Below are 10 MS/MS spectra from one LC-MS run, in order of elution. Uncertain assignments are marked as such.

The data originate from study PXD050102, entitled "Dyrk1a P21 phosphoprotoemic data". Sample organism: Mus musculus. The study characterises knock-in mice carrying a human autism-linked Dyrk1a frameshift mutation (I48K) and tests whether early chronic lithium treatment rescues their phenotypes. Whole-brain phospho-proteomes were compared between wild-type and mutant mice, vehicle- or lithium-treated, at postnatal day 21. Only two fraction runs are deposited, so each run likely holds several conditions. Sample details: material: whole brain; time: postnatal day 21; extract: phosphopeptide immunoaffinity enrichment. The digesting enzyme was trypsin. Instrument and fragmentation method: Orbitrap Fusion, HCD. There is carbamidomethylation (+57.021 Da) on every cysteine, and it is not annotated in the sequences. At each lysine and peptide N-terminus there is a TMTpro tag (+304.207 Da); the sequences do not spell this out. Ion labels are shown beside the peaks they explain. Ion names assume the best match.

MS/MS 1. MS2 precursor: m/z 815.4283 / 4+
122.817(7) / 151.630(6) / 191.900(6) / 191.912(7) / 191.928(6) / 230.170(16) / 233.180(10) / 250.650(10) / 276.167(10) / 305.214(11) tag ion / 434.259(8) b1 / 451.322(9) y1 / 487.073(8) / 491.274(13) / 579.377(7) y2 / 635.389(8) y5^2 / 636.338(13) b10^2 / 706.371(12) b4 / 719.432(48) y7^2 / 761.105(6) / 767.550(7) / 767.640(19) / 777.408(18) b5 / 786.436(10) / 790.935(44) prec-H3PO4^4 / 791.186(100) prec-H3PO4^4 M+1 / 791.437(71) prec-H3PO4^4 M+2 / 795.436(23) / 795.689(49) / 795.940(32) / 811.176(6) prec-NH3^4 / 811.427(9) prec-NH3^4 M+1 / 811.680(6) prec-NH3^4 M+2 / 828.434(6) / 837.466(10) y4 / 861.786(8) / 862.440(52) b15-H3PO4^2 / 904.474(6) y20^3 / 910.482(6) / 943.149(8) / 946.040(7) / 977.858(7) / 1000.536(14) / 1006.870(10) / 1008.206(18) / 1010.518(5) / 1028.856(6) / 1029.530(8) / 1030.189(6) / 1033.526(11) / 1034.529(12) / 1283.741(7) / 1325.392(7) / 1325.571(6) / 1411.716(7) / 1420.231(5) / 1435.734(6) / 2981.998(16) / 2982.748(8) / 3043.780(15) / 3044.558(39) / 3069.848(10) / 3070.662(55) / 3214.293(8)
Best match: ENSAAPSPGRPQSAS[Phospho]PAKEEQK, 85% or ENSAAPSPGRPQS[Phospho]ASPAKEEQK, 5%
Localization is not certain.
Modified residues: phosphorylation on S15
Chemical formula: C117[13C]21H228N33[15N]6O48P
Protein match: Paralemmin-1 (Palm, Q9Z0P4)

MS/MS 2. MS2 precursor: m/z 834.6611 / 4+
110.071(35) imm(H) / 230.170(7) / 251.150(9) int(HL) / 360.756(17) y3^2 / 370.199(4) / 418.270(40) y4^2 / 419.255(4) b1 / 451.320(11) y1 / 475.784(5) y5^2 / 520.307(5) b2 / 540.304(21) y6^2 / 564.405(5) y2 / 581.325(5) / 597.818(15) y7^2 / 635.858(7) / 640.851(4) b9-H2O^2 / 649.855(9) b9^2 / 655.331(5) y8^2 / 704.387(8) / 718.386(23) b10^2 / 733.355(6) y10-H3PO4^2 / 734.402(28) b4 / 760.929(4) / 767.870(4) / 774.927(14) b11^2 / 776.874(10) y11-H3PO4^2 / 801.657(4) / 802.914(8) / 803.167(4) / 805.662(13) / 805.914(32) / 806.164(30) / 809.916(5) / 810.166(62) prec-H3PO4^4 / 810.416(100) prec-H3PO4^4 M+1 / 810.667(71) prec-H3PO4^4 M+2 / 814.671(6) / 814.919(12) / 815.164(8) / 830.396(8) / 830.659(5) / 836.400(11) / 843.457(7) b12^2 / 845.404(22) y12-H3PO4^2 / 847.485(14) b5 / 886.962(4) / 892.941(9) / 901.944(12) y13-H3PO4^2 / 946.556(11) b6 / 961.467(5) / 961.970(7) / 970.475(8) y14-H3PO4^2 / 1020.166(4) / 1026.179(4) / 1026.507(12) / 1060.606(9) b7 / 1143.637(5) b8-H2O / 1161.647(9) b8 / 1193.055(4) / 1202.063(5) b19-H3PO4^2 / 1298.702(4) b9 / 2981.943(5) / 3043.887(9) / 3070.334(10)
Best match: NTVDLVNTHHLHSSS[Phospho]DDEDDRLK, 80% or NTVDLVNTHHLHSS[Phospho]SDDEDDRLK, 15%
Localization is not certain.
Protein match: Serine/threonine-protein phosphatase 6 regulatory subunit 1 (Ppp6r1, Q7TSI3)

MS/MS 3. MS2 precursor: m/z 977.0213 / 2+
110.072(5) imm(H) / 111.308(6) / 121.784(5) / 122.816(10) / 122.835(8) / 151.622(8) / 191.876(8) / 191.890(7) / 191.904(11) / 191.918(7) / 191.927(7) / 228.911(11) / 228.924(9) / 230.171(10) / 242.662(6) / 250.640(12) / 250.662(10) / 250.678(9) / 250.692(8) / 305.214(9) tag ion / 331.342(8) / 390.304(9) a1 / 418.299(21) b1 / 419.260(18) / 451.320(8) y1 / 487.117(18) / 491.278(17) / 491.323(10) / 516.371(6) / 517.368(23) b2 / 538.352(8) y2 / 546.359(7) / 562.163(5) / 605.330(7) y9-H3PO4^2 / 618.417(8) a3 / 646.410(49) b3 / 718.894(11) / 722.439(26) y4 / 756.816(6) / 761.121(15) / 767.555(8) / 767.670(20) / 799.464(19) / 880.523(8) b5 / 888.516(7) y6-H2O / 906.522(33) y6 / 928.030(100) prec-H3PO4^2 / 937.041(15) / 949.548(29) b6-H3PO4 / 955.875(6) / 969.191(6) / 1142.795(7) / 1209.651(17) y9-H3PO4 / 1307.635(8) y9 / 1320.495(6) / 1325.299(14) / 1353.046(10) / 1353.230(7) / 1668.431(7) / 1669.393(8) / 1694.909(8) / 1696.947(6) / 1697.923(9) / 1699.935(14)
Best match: LVEPHS[Phospho]PSPSSK, 99%
Modified residues: phosphorylation on S6
Chemical formula: C71[13C]14H140N17[15N]4O28P

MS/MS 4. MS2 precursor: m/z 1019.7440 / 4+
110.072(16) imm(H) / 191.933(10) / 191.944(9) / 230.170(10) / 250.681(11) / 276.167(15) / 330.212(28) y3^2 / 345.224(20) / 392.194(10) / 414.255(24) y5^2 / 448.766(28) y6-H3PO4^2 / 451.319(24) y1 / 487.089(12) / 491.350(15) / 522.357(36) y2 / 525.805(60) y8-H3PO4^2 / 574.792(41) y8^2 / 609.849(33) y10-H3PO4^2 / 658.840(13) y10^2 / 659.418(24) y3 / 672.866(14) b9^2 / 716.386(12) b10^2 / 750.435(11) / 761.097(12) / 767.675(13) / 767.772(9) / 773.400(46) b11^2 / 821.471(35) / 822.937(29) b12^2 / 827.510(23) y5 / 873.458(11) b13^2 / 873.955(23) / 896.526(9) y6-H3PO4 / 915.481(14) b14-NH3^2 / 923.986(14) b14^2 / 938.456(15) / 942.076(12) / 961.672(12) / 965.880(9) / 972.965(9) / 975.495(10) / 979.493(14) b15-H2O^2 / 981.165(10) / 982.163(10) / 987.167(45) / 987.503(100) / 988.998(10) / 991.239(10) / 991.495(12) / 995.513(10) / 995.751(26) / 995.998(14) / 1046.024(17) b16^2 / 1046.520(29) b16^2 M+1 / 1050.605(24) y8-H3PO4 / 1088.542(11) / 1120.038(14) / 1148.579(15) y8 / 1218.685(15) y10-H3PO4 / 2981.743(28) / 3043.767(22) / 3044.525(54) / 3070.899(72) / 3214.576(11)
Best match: NRPETSLNQSNVTTEDM[Oxidation]YTNGSPAPGS[Phospho]PAHAK, 90%
Modified residues: oxidation on M17 and phosphorylation on S27
Chemical formula: C155[13C]14H270N45[15N]4O63PS
Protein match: 55 kDa erythrocyte membrane protein (Mpp1, P70290)

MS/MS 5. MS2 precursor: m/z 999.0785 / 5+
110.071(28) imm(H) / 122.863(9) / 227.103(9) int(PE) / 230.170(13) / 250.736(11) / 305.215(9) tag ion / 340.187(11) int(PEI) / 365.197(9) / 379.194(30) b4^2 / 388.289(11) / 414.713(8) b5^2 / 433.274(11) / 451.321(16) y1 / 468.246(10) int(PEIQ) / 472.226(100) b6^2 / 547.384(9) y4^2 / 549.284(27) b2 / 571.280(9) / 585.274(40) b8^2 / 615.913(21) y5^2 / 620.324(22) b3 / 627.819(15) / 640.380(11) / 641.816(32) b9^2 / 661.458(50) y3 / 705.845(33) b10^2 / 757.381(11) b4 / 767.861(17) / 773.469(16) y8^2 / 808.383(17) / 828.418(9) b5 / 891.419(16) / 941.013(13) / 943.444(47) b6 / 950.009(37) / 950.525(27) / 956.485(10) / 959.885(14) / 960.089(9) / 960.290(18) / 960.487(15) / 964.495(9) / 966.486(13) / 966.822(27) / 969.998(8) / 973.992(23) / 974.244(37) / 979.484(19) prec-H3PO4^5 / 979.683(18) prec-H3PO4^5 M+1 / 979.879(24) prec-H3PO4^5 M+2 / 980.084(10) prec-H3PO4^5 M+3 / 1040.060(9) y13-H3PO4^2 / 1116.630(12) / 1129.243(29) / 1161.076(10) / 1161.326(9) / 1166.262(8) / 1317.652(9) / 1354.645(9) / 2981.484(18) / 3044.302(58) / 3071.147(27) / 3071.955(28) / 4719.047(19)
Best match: EDAHADPEIQPMKEDDGT[Phospho]FGEYS[Phospho]DAEDHKPLK, 70% or EDAHADPEIQPMKEDDGTFGEY[Phospho]S[Phospho]DAEDHKPLK, 10% or EDAHADPEIQPMKEDDGT[Phospho]FGEY[Phospho]SDAEDHKPLK, 5%
Localization is not certain.
Protein match: Neuronal cell adhesion molecule (Nrcam, Q810U4)

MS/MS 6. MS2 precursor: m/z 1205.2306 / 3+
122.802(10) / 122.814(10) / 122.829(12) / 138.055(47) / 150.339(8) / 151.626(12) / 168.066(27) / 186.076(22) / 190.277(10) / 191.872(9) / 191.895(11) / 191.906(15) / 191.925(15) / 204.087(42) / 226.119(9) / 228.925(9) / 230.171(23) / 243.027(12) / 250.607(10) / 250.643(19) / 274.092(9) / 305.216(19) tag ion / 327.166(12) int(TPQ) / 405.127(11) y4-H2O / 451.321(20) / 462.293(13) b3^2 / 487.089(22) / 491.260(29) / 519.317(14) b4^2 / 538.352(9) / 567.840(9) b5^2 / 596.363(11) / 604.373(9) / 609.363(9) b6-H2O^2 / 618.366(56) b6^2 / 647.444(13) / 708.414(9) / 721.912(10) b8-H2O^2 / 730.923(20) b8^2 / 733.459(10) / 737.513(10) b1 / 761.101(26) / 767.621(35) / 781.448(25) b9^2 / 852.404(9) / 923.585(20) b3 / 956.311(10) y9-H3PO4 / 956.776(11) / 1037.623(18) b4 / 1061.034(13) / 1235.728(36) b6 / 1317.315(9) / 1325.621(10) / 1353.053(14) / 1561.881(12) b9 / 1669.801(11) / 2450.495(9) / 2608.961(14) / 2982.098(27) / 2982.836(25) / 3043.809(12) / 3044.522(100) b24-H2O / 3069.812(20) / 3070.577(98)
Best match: KADNPTPQTPGTSSLSQLGAYGDS[Phospho]EDSDS, 20% or KADNPTPQTPGTSSLSQLGAYGDSEDS[Phospho]DS, 20% or KADNPTPQTPGTSSLS[Phospho]QLGAYGDSEDSDS, 15% or KADNPTPQTPGTSS[Phospho]LSQLGAYGDSEDSDS, 10%
Localization is not certain.

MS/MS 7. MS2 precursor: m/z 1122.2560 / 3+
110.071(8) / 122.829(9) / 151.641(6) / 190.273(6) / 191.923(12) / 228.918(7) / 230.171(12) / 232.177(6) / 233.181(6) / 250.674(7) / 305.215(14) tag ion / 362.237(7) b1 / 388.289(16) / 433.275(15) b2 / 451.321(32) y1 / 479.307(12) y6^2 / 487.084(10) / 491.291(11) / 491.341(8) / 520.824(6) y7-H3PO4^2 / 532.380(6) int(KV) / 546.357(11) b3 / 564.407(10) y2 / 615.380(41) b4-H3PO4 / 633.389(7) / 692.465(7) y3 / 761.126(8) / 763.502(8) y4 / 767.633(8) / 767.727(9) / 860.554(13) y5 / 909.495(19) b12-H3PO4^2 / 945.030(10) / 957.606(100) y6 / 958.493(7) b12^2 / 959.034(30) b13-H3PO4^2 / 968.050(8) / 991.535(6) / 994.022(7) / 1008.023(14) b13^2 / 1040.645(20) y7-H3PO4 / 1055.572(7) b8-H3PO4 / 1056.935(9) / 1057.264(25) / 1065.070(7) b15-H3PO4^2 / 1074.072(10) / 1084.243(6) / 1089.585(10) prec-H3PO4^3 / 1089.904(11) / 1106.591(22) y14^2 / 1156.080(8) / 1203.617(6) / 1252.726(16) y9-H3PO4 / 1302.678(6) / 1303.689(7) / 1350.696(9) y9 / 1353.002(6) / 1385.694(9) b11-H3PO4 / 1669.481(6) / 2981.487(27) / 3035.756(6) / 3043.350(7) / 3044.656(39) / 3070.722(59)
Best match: GAIS[Phospho]PDVESQDKVPDT[Phospho]PPAQLK, 95% or GAISPDVES[Phospho]QDKVPDT[Phospho]PPAQLK, 5%
Localization is not certain.
Modified residues: phosphorylation on S4 and phosphorylation on T16
Chemical formula: C123[13C]21H239N29[15N]6O51P2
Protein match: FH1/FH2 domain-containing protein 3 (Fhod3, Q76LL6)

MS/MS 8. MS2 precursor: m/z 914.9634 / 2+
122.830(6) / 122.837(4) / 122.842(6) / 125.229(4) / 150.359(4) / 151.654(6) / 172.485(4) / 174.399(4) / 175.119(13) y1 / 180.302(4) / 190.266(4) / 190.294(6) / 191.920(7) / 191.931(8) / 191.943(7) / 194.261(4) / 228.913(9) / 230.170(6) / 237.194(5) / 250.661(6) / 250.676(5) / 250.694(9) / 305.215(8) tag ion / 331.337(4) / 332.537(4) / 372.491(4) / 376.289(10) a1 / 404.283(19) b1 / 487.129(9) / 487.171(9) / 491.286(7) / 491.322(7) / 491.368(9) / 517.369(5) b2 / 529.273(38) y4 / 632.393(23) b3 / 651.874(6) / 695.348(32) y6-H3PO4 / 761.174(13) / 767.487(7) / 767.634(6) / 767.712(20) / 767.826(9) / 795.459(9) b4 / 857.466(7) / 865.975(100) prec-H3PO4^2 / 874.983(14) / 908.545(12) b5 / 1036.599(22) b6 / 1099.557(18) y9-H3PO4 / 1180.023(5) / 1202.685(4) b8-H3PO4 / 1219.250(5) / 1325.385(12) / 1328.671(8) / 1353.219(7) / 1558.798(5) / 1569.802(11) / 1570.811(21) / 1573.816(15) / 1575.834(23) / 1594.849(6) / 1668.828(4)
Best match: VLDYIQPS[Phospho]PQER, 99%
Modified residues: phosphorylation on S8
Chemical formula: C72[13C]7H127N18[15N]2O27P
Protein match: RNA binding motif protein 6 (Rbm6, S4R1W5)

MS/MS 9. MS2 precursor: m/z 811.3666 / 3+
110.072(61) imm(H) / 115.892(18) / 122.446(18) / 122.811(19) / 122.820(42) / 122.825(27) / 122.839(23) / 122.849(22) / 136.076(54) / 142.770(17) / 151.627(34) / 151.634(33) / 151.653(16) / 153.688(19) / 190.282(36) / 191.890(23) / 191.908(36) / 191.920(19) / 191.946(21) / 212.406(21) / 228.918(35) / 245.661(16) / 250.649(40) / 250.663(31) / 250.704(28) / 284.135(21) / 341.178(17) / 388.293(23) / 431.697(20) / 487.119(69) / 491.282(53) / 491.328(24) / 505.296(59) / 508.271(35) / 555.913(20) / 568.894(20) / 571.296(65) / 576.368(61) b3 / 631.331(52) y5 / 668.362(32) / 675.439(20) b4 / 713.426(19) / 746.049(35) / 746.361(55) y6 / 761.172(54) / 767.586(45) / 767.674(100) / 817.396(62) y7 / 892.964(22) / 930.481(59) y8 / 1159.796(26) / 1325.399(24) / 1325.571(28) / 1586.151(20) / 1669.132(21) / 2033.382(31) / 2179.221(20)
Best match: ASLVS[Phospho]S[Phospho]SDGSFLADTHFAR, 30% or ASLVS[Phospho]SS[Phospho]DGSFLADTHFAR, 25% or ASLVS[Phospho]SSDGS[Phospho]FLADTHFAR, 10% or ASLVSS[Phospho]S[Phospho]DGSFLADTHFAR, 10%
Localization is not certain.

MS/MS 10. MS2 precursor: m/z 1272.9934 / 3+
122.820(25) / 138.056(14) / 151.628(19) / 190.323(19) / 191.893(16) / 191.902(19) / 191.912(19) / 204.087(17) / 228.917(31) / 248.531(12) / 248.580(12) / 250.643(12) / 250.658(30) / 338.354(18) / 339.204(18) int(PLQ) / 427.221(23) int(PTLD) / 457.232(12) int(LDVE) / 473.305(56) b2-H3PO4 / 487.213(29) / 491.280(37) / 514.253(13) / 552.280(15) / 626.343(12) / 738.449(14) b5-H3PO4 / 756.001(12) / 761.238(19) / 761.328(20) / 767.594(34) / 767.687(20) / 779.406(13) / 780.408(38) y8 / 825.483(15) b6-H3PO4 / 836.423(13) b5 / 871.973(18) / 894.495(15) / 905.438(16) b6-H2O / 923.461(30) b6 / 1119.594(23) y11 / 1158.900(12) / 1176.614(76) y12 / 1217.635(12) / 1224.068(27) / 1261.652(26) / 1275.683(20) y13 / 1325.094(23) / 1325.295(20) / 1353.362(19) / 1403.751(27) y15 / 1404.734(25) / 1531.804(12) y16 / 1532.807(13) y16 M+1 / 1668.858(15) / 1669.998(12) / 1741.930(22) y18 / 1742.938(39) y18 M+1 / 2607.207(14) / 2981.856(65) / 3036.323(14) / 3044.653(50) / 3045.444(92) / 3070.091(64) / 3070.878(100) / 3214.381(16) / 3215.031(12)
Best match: VS[Phospho]PPASPTLDVELGAGEAPLQGAVGPELPLGGSHGR, 90%
Modified residues: phosphorylation on S2
Chemical formula: C158[13C]7H268N43[15N]2O56P
Protein match: E3 ubiquitin-protein ligase SH3RF1 (Sh3rf1, Q69ZI1)